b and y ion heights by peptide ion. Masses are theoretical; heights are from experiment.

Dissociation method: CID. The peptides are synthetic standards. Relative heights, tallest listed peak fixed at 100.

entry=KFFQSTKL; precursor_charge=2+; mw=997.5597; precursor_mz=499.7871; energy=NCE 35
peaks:
  260.197 = 18 "y2"
  276.171 = 16 "b2"
  361.245 = 7 "y3"
  370.192 = 4 "b6^2+"
  423.239 = 14 "b3"
  434.240 = 23 "b7^2+"
  435.740 = 14 "y7^2+"
  448.277 = 25 "y4"
  551.298 = 9 "b4"
  576.335 = 14 "y5"
  638.330 = 7 "b5"
  723.404 = 77 "y6"
  739.377 = 61 "b6"
  867.472 = 32 "b7"
  870.472 = 100 "y7"
END

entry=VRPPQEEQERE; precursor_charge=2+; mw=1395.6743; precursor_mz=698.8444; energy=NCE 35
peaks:
  256.177 = 26 "b2"
  304.162 = 12 "y2"
  433.204 = 2 "y3"
  474.207 = 1 "y7^2+"
  482.746 = 1 "b8^2+"
  522.733 = 10 "y8^2+"
  561.263 = 18 "y4"
  571.260 = 89 "y9^2+"
  578.341 = 5 "b5"
  625.318 = 21 "b10^2+"
  649.310 = 17 "y10^2+"
  690.305 = 30 "y5"
  707.383 = 15 "b6"
  819.348 = 5 "y6"
  836.426 = 20 "b7"
  947.406 = 4 "y7"
  964.485 = 11 "b8"
  1044.459 = 6 "y8"
  1093.527 = 22 "b9"
  1141.512 = 100 "y9"
END

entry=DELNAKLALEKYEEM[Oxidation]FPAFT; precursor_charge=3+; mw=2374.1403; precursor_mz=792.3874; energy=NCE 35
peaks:
  267.134 = 3 "y2"
  435.224 = 6 "y4"
  543.241 = 1 "b5"
  582.292 = 3 "y5"
  694.875 = 2 "b12^2+"
  704.310 = 28 "y11^2+"
  759.396 = 4 "b13^2+"
  823.917 = 5 "b14^2+"
  855.457 = 2 "b8"
  897.435 = 15 "b15^2+"
  968.541 = 2 "b9"
  970.969 = 50 "b16^2+"
  1019.496 = 4 "b17^2+"
  1055.014 = 100 "b18^2+"
  1097.584 = 4 "b10"
  1128.548 = 17 "b19^2+"
  1130.564 = 3 "y19^2+"
END

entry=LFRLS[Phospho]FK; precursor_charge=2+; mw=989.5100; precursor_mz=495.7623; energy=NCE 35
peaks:
  147.113 = 10 "y1"
  261.160 = 12 "b2"
  287.635 = 2 "y4^2+"
  294.181 = 77 "y2"
  349.175 = 3 "b5^2+"
  365.686 = 12 "y5^2+"
  417.261 = 41 "b3"
  422.710 = 10 "b6^2+"
  439.220 = 100 "y6^2+"
  461.180 = 47 "y3"
  530.345 = 54 "b4"
  574.264 = 14 "y4"
  697.343 = 25 "b5"
  730.365 = 36 "y5"
  844.412 = 9 "b6"
  877.433 = 3 "y6"
END

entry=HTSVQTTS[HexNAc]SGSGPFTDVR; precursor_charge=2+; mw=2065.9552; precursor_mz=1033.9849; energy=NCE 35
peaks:
  389.214 = 17 "y3"
  425.214 = 13 "b4"
  468.233 = 1 "y9^2+"
  490.262 = 13 "y4"
  511.749 = 2 "y10^2+"
  553.273 = 31 "b5"
  566.759 = 2 "b9^2+"
  595.270 = 2 "b10^2+"
  637.330 = 3 "y5"
  638.786 = 1 "b11^2+"
  654.321 = 10 "b6"
  656.804 = 1 "y11^2+"
  715.823 = 3 "b13^2+"
  734.383 = 46 "y6"
  755.368 = 37 "b7"
  757.852 = 11 "y13^2+"
  789.358 = 12 "b14^2+"
  791.405 = 59 "y7"
  821.881 = 5 "y14^2+"
  878.437 = 35 "y8"
  897.395 = 7 "b16^2+"
  914.932 = 100 "y16^2+"
  935.458 = 76 "y9"
  1022.490 = 61 "y10"
  1045.480 = 4 "b8"
  1132.512 = 10 "b9"
  1276.565 = 12 "b11"
  1312.602 = 68 "y11"
  1333.587 = 10 "b12"
  1413.649 = 17 "y12"
  1430.639 = 2 "b13"
  1514.697 = 30 "y13"
  1577.708 = 8 "b14"
  1642.755 = 12 "y14"
  1678.755 = 2 "b15"
  1741.824 = 9 "y15"
  1793.782 = 74 "b16"
  1828.856 = 35 "y16"
  1892.851 = 6 "b17"
END

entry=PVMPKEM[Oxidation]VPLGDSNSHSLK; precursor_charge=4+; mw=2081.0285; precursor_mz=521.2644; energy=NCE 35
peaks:
  197.128 = 9 "b2"
  286.164 = 1 "y5^2+"
  328.169 = 6 "b3"
  347.229 = 3 "y3"
  385.532 = 6 "y11^3+"
  386.701 = 20 "y7^2+"
  415.201 = 2 "b7^2+"
  444.215 = 2 "y8^2+"
  464.735 = 5 "b8^2+"
  472.725 = 7 "y9^2+"
  484.288 = 3 "y4"
  510.580 = 1 "y14^3+"
  529.267 = 1 "y10^2+"
  553.317 = 7 "b5"
  569.804 = 6 "b10^2+"
  571.320 = 5 "y5"
  577.794 = 33 "y11^2+"
  579.276 = 9 "b16^3+"
  585.630 = 38 "y16^3+"
  598.314 = 3 "b11^2+"
  608.287 = 11 "b17^3+"
  627.328 = 2 "y12^2+"
  629.310 = 100 "y17^3+"
  645.982 = 3 "b18^3+"
  655.828 = 16 "b12^2+"
  662.333 = 16 "y18^3+"
  685.363 = 4 "y6"
  699.344 = 2 "b13^2+"
  700.846 = 1 "y13^2+"
  756.365 = 2 "b14^2+"
  765.367 = 2 "y14^2+"
  772.395 = 2 "y7"
  829.395 = 2 "b7"
  877.941 = 7 "y16^2+"
  887.422 = 1 "y8"
  928.463 = 5 "b8"
  944.443 = 5 "y9"
END

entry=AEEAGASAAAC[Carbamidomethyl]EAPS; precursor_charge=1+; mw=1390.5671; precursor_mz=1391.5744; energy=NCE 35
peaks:
  563.213 = 2 "y5"
  687.294 = 3 "b8"
  705.287 = 1 "y7"
  758.332 = 8 "b9"
  776.324 = 2 "y8"
  829.369 = 9 "b10"
  863.356 = 3 "y9"
  989.399 = 11 "b11"
  991.415 = 3 "y11"
  1062.452 = 2 "y12"
  1118.442 = 24 "b12"
  1189.479 = 100 "b13"
  1191.495 = 4 "y13"
  1286.532 = 8 "b14"
END

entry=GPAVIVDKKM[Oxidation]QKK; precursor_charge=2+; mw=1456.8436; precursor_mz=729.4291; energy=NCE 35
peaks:
  226.119 = 2 "b3"
  325.187 = 7 "b4"
  438.271 = 9 "b5"
  537.340 = 9 "b6"
  550.302 = 7 "y4"
  567.339 = 7 "y9^2+"
  592.329 = 2 "b11^2+"
  616.873 = 12 "y10^2+"
  652.366 = 23 "b7"
  656.376 = 100 "b12^2+"
  678.397 = 12 "y5"
  780.461 = 5 "b8"
  806.492 = 33 "y6"
  908.556 = 9 "b9"
  921.519 = 12 "y7"
  1020.587 = 19 "y8"
  1133.671 = 12 "y9"
  1183.650 = 2 "b11"
END

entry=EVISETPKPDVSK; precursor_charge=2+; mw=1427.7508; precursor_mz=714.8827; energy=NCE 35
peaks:
  229.118 = 9 "b2"
  234.145 = 9 "y2"
  333.213 = 23 "y3"
  342.202 = 6 "b3"
  429.234 = 4 "b4"
  436.248 = 4 "y8^2+"
  500.769 = 2 "y9^2+"
  544.285 = 40 "y10^2+"
  545.293 = 40 "y5"
  558.277 = 4 "b5"
  600.827 = 94 "y11^2+"
  641.830 = 17 "b12^2+"
  650.361 = 13 "y12^2+"
  659.325 = 13 "b6"
  673.388 = 6 "y6"
  770.441 = 100 "y7"
  871.488 = 62 "y8"
  884.472 = 2 "b8"
  1000.531 = 17 "y9"
  1087.563 = 53 "y10"
  1096.552 = 38 "b10"
  1195.620 = 15 "b11"
  1200.647 = 15 "y11"
  1282.652 = 11 "b12"
END

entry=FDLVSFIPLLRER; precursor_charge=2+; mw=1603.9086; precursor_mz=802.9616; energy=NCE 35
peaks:
  376.187 = 6 "b3"
  392.245 = 2 "y6^2+"
  460.263 = 1 "y3"
  475.255 = 2 "b4"
  522.322 = 1 "y8^2+"
  562.287 = 1 "b5"
  565.838 = 3 "y9^2+"
  573.347 = 1 "y4"
  615.372 = 2 "y10^2+"
  651.384 = 1 "b11^2+"
  671.914 = 100 "y11^2+"
  686.431 = 2 "y5"
  709.356 = 3 "b6"
  715.906 = 1 "b12^2+"
  729.427 = 2 "y12^2+"
  783.484 = 12 "y6"
  896.568 = 2 "y7"
  1043.636 = 1 "y8"
  1130.668 = 4 "y9"
  1229.736 = 2 "y10"
  1430.804 = 5 "b12"
END

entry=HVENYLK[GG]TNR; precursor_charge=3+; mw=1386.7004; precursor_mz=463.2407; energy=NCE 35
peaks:
  175.119 = 3 "y1"
  237.135 = 6 "b2"
  289.162 = 13 "y2"
  316.677 = 34 "y4^2+"
  322.145 = 3 "b5^2+"
  366.177 = 3 "b3"
  373.219 = 23 "y5^2+"
  378.687 = 7 "b6^2+"
  390.210 = 78 "y3"
  454.751 = 7 "y6^2+"
  480.220 = 28 "b4"
  499.756 = 10 "b7^2+"
  511.773 = 2 "y7^2+"
  550.280 = 3 "b8^2+"
  576.294 = 4 "y8^2+"
  607.302 = 2 "b9^2+"
  625.828 = 9 "y9^2+"
  632.347 = 100 "y4"
  643.283 = 86 "b5"
  745.432 = 9 "y5"
  756.367 = 39 "b6"
END

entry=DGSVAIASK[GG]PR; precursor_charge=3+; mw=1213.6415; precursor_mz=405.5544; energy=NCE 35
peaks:
  136.589 = 1 "y2^2+"
  173.056 = 4 "b2"
  175.119 = 4 "y1"
  257.658 = 3 "y3^2+"
  260.088 = 3 "b3"
  272.172 = 52 "y2"
  301.174 = 23 "y4^2+"
  336.693 = 34 "y5^2+"
  359.156 = 5 "b4"
  393.235 = 100 "y6^2+"
  428.754 = 23 "y7^2+"
  430.193 = 13 "b5"
  472.246 = 3 "b9^2+"
  478.288 = 10 "y8^2+"
  514.310 = 14 "y3"
  520.772 = 1 "b10^2+"
  521.804 = 17 "y9^2+"
  543.277 = 16 "b6"
  550.315 = 11 "y10^2+"
  601.342 = 21 "y4"
  614.314 = 6 "b7"
  672.379 = 13 "y5"
END

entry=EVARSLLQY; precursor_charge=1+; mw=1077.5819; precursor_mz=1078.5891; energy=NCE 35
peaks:
  310.140 = 1 "y2"
  423.224 = 2 "y3"
  456.257 = 15 "b4"
  536.308 = 1 "y4"
  543.289 = 7 "b5"
  623.340 = 4 "y5"
  656.373 = 9 "b6"
  769.457 = 20 "b7"
  779.441 = 7 "y6"
  850.478 = 7 "y7"
  897.515 = 100 "b8"
  949.547 = 78 "y8"
END

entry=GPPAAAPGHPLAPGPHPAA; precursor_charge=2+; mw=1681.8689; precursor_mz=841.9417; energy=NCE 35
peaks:
  323.171 = 2 "b4"
  378.693 = 1 "b9^2+"
  394.208 = 8 "b5"
  395.204 = 1 "y4"
  464.256 = 2 "y10^2+"
  465.246 = 28 "b6"
  483.761 = 2 "b11^2+"
  561.296 = 8 "y12^2+"
  562.298 = 2 "b7"
  567.806 = 1 "b13^2+"
  609.823 = 18 "y13^2+"
  619.320 = 3 "b8"
  645.341 = 9 "y14^2+"
  646.331 = 55 "y7"
  680.860 = 29 "y15^2+"
  713.373 = 43 "b16^2+"
  716.378 = 3 "y16^2+"
  717.368 = 12 "y8"
  756.379 = 35 "b9"
  761.899 = 5 "b17^2+"
  764.905 = 14 "y17^2+"
  797.418 = 27 "b18^2+"
  813.431 = 5 "y18^2+"
  853.432 = 1 "b10"
  927.505 = 39 "y10"
  966.516 = 7 "b11"
  1037.553 = 37 "b12"
  1064.564 = 6 "y11"
  1121.585 = 4 "y12"
  1134.605 = 1 "b13"
  1191.627 = 3 "b14"
  1218.638 = 100 "y13"
  1289.675 = 16 "y14"
  1360.712 = 6 "y15"
  1425.739 = 5 "b16"
  1431.749 = 4 "y16"
  1528.802 = 4 "y17"
END